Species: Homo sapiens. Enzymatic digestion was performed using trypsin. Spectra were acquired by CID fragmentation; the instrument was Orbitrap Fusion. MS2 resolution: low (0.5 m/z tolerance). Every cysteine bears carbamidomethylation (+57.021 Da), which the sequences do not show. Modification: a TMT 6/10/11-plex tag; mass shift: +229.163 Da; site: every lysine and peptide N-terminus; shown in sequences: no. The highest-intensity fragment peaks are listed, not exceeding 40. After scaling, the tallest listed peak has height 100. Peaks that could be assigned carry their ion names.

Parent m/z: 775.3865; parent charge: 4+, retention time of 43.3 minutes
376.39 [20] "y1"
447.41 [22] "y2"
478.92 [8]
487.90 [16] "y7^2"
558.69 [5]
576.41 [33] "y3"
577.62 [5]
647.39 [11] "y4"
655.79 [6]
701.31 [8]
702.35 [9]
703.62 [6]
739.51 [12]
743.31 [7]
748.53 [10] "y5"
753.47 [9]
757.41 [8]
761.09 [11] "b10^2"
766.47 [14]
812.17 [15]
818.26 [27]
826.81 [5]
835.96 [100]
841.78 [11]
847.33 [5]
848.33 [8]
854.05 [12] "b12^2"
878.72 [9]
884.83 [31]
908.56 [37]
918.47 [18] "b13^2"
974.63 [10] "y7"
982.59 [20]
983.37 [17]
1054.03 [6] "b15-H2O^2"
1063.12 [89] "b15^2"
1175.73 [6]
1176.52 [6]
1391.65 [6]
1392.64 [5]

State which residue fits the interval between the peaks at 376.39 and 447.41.
Gap of 71.02 observed, consistent with residue mass 71.04 for alanine (A).

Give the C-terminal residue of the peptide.
The residue is lysine (K).

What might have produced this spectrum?
LSTSQDAACKDAEECPETAEAK (confidence 99%)